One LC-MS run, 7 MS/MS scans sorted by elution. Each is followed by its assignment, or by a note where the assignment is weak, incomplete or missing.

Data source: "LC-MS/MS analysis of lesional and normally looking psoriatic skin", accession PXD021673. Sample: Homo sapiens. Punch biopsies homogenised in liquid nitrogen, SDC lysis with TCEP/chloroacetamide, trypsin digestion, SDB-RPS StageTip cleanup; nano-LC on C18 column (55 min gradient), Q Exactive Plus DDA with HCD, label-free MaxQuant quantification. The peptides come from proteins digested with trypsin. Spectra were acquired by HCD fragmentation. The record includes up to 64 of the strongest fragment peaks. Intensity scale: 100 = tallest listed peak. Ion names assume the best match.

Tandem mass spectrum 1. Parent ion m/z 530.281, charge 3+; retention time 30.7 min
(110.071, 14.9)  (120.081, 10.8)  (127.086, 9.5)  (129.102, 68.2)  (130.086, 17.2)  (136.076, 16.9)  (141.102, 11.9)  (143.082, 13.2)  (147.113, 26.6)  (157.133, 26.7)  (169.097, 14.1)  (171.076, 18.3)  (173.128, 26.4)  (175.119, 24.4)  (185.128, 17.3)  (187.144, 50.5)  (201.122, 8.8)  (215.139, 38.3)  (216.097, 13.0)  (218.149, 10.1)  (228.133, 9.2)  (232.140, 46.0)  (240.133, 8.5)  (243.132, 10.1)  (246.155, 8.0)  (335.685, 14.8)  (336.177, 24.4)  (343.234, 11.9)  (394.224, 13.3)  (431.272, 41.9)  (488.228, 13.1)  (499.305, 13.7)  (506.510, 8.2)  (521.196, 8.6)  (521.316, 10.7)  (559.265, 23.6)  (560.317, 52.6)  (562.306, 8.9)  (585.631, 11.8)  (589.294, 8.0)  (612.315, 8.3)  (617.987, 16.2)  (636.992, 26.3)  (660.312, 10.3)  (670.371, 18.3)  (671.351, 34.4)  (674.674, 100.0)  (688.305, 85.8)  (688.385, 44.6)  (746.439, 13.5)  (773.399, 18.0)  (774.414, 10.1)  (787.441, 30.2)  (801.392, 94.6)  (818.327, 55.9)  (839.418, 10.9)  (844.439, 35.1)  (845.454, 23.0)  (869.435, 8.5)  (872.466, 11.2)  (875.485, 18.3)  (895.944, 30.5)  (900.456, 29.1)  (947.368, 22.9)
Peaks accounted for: 175.119 y1; 246.155 y2; 431.272 y4; 560.317 y5; 787.441 y7; 394.224 y7(2+); 488.228 b4; 559.265 b5; 688.305 b6; 801.392 b7; 900.456 b8; 671.351 y6-NH3; 335.685 y6-H2O(2+); 336.177 y6-NH3(2+); 660.312 a6; 773.399 a7; 872.466 a8
Peptide candidates:
  RMAEAELVQEGKAR at M+1 - high
Mods: none | Calculated monoisotopic mass: 1586.8199 Da | Matched intensity: 34% | Species: Homo sapiens | Measured neutral mass: 1587.821 Da (M+1 peak)

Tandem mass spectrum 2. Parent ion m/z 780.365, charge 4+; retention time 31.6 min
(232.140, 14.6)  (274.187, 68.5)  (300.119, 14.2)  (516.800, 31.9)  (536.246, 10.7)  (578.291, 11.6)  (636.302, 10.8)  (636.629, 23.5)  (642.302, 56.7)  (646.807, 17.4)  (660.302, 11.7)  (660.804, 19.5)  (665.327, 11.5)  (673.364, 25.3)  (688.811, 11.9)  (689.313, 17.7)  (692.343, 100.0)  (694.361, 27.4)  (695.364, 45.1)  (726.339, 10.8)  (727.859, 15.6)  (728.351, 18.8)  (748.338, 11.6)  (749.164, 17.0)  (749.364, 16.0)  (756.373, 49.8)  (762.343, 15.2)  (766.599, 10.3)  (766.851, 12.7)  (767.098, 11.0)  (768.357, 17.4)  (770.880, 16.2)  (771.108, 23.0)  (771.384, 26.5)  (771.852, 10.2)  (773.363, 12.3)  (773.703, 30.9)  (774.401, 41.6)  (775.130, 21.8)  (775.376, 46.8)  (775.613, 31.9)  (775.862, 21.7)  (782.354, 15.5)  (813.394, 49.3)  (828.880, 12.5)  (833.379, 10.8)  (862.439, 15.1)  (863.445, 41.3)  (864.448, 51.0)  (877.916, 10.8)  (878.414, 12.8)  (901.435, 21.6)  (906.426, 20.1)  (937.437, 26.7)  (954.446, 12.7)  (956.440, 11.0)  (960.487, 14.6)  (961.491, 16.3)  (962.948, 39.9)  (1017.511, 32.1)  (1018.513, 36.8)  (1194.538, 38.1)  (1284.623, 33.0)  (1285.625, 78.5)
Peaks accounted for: 692.343 y13(2+); 727.859 y14(2+); 756.373 y15(2+); 813.394 y16(2+); 877.916 y17(2+); 906.426 y18(2+); 962.948 y19(2+); 642.302 y19(3+); 937.437 b11; 1194.538 b14; 775.862 precursor-H2O(4+); 300.119 internal GEP[+15.9949]; 878.414 y17(2+)+i
Peptide candidates:
  GDAGPAGPKGEP[+15.9949]GSP[+15.9949]GENGAP[+15.9949]GQMGPRGLP[+15.9949]GER - very low
Measured neutral mass: 3117.431 Da

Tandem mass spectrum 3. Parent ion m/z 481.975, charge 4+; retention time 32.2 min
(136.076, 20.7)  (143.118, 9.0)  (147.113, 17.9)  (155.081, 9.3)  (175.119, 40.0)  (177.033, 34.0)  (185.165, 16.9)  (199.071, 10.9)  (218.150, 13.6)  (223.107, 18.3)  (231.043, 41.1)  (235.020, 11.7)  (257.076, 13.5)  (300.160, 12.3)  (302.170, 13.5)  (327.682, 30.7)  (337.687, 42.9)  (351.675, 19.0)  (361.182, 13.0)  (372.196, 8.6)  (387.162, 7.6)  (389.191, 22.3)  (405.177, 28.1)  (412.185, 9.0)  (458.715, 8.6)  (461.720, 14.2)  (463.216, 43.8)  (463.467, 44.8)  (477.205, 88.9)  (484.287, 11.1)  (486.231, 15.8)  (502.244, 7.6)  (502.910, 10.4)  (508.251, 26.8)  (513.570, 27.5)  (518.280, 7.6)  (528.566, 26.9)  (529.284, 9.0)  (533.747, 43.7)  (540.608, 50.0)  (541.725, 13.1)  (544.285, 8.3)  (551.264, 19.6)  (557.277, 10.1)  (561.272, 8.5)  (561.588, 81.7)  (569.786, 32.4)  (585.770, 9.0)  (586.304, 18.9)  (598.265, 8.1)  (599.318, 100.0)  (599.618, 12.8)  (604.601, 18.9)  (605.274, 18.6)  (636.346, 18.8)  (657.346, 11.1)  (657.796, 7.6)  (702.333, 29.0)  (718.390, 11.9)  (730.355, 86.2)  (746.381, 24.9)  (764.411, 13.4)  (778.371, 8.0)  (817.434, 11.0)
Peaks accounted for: 175.119 y1; 302.170 y5(2+); 337.687 y6(2+); 541.725 y7(2+); 598.265 y8(2+); 604.601 y13(3+); 484.287 b4; 599.318 b5; 300.160 b5(2+); 730.355 b6; 529.284 y4-NH3; 586.304 y5-NH3; 657.346 y6-NH3; 185.165 a2; 372.196 internal NTR; 387.162 internal RDD; 486.231 internal VRDD
Peptide candidates:
  IVRDDMLC[+305.0682]AGNTRR - fairly high
Mods: glutathionylation on C8 | Calculated monoisotopic mass: 1923.8713 Da | Matched intensity: 29% | Measured neutral mass: 1923.871 Da

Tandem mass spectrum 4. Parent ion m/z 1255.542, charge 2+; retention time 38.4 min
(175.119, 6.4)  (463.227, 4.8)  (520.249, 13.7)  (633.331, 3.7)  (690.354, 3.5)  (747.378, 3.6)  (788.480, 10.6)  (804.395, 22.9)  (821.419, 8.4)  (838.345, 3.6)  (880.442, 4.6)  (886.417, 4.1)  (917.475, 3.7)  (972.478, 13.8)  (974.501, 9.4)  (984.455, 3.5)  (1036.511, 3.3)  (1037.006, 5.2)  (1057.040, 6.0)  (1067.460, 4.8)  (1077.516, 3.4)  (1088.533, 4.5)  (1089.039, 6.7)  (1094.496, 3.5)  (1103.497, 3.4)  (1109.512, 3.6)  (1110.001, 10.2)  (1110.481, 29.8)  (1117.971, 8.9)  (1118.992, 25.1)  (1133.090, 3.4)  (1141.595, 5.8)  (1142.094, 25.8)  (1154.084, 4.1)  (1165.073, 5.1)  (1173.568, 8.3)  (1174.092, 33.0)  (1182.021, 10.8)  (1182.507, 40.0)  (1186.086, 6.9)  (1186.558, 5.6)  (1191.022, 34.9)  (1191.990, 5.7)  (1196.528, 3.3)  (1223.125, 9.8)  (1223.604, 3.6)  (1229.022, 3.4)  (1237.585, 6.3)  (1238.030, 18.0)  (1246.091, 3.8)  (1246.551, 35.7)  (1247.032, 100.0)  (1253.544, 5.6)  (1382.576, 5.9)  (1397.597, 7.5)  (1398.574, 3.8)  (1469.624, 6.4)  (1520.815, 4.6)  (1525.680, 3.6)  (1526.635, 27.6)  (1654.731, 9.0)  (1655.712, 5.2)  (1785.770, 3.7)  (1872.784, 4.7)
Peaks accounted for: 175.119 y1; 463.227 y5; 520.249 y6; 633.331 y7; 690.354 y8; 747.378 y9; 804.395 y10; 917.475 y11; 974.501 y12; 1382.576 y13; 1469.624 y14; 1526.635 y15; 1654.731 y16; 1785.770 y17; 1872.784 y18; 1067.460 y21(2+); 1117.971 y22(2+); 984.455 b9; 1182.507 y23-H2O(2+); 838.345 b8-H2O; 1110.481 b11-H2O; 1246.551 precursor-H2O(2+); 1247.032 precursor-NH3(2+)
Peptide candidates:
  QFTSSSSMKGSC[+305.0682]GIGGGIGGGSSR - fairly high
Mods: glutathionylation on C12 | Calculated monoisotopic mass: 2509.0632 Da | Matched intensity: 51% | Measured neutral mass: 2509.069 Da

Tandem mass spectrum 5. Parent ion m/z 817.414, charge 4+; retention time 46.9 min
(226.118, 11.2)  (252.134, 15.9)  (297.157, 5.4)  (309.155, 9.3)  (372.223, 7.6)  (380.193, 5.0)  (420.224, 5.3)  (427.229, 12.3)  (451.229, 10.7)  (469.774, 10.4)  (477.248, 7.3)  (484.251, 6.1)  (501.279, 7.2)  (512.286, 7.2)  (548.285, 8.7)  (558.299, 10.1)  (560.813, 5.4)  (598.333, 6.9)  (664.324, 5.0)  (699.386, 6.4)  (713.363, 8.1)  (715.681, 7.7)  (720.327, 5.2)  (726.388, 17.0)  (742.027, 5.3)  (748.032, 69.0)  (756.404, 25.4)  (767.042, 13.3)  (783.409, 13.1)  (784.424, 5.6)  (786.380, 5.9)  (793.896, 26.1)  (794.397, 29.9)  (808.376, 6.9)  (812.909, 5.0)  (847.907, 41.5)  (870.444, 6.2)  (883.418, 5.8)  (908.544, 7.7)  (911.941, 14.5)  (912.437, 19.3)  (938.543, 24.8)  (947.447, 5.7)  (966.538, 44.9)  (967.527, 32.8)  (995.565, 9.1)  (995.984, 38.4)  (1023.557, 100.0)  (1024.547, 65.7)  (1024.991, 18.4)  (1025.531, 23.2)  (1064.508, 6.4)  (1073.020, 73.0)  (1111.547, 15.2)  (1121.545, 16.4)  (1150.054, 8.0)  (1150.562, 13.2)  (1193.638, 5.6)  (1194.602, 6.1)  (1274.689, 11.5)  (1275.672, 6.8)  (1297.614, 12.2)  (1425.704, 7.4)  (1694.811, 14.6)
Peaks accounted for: 501.279 y5; 558.299 y6; 726.388 y8; 783.409 y9; 870.444 y10; 484.251 y11(2+); 1111.547 y13; 1297.614 y15; 1425.704 y16; 713.363 y16(2+); 1694.811 y19; 847.907 y19(2+); 883.418 y20(2+); 911.941 y21(2+); 947.447 y22(2+); 995.984 y23(2+); 664.324 y23(3+); 1073.020 y25(2+); 715.681 y25(3+); 1121.545 y26(2+); 748.032 y26(3+); 1150.054 y27(2+); 767.042 y27(3+); 598.333 b6; 699.386 b7; 756.404 b8; 427.229 b9(2+); 966.538 b10; 1023.557 b11; 512.286 b11(2+); 560.813 b12(2+); 1274.689 b14; 1064.508 y25-NH3(2+); 938.543 a10; 995.565 a11; 226.118 internal GPA; 252.134 internal GPP; 297.157 internal PAGA; 309.155 internal GPPG; 380.193 internal PGPAG; 420.224 internal PPGPA; 451.229 internal PGPAGA; 477.248 internal PPGPAG; 912.437 y21(2+)+i; 1150.562 y27(2+)+i
Peptide candidates:
  DGVRGLTGPIGPPGPAGAPGDKGESGPSGPAGPTGAR at M+2 - high
Mods: none | Calculated monoisotopic mass: 3263.6283 Da | Matched intensity: 73% | Species: Homo sapiens | Measured neutral mass: 3265.627 Da (M+2 peak)

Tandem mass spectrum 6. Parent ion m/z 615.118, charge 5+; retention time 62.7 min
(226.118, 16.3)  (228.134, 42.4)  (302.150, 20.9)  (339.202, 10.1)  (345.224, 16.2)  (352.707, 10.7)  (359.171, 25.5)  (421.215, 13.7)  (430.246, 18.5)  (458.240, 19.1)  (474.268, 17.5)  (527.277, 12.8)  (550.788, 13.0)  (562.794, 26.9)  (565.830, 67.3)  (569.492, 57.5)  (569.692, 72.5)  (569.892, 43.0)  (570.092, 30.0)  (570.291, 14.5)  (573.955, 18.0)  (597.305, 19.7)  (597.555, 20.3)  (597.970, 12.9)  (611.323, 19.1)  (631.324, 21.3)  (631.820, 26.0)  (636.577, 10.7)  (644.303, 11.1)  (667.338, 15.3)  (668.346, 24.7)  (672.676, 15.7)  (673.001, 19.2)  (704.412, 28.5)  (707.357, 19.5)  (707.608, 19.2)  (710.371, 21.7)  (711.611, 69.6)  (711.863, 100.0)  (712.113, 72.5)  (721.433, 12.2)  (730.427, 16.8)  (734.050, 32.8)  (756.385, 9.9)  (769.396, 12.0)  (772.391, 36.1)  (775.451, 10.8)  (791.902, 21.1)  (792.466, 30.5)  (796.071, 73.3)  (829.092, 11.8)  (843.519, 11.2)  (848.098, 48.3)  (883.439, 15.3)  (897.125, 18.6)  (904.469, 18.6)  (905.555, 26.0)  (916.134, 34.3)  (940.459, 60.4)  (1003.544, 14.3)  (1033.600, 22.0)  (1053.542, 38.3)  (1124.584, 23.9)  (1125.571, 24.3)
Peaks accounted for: 345.224 y3; 474.268 y4; 611.323 y5; 668.346 y6; 769.396 y7; 883.439 y8; 940.459 y9; 1053.542 y10; 527.277 y10(2+); 1124.584 y11; 562.794 y11(2+); 631.324 y12(2+); 421.215 y12(3+); 672.676 y20(3+); 710.371 y21(3+); 734.050 y22(3+); 772.391 y23(3+); 796.071 y24(3+); 829.092 y25(3+); 848.098 y26(3+); 897.125 y27(3+); 916.134 y28(3+); 569.492 y29(5+); 228.134 b2; 302.150 internal PGF; 359.171 internal PGFG; 458.240 internal PGFGV; 569.692 y29(5+)+i; 569.892 y29(5+)+2i; 570.092 y29(5+)+3i; 631.820 y12(2+)+i
Peptide candidates:
  QVPGFGVADALGNRVGEAAHALGNTGHEIGR at M+1 - high
Mods: none | Calculated monoisotopic mass: 3069.5493 Da | Matched intensity: 54% | Species: Homo sapiens | Measured neutral mass: 3070.554 Da (M+1 peak)

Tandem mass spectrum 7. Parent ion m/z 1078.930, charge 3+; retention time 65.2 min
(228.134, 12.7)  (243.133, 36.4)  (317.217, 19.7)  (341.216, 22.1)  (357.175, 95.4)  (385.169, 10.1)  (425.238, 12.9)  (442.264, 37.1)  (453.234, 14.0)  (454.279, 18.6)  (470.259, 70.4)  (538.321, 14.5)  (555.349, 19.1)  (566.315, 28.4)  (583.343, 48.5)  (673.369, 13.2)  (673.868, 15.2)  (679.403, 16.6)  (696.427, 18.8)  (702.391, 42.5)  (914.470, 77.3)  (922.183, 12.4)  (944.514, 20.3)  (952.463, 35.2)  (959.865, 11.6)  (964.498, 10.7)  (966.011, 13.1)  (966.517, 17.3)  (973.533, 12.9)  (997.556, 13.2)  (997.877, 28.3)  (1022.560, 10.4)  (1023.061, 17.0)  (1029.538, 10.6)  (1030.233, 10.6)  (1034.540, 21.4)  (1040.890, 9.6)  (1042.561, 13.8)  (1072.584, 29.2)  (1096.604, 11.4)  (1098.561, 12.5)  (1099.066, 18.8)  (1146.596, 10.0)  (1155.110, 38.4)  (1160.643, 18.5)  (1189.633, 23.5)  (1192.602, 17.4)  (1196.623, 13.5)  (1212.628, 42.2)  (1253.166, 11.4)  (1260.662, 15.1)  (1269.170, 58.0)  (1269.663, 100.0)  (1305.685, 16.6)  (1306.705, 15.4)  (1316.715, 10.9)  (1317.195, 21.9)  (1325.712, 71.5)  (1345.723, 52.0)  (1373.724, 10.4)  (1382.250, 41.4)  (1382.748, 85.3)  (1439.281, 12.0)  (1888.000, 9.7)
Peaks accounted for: 317.217 y3; 454.279 y4; 702.391 y6; 914.470 y8; 1042.561 y9; 1189.633 y10; 1345.723 y12; 673.369 y12(2+); 966.011 y17(2+); 1034.540 y18(2+); 1098.561 y19(2+); 1155.110 y20(2+); 1212.628 y21(2+); 1269.170 y22(2+); 1325.712 y23(2+); 1382.250 y24(2+); 243.133 b2; 357.175 b3; 470.259 b4; 583.343 b5; 696.427 b6; 1888.000 b16; 944.514 b16(2+); 1022.560 b18(2+); 1316.715 b23(2+); 1146.596 y20-NH3(2+); 1260.662 y22-NH3(2+); 1317.195 y23-NH3(2+); 1373.724 y24-NH3(2+); 453.234 b4-NH3; 566.315 b5-NH3; 679.403 b6-NH3; 442.264 a4; 555.349 a5; 1072.584 precursor-NH3(3+); 228.134 internal NL; 341.216 internal NLL; 673.868 y12(2+)+i; 966.517 y17(2+)+i; 1023.061 b18(2+)+i; 1099.066 y19(2+)+i; 1269.663 y22(2+)+i; 1382.748 y24(2+)+i
Peptide candidates:
  LENLLLLDLQHNRLSDGVFKPDTFHGLK at M+2 - fairly high
Mods: none | Calculated monoisotopic mass: 3231.7404 Da | Matched intensity: 82% | Species: Homo sapiens | Measured neutral mass: 3233.768 Da (M+2 peak)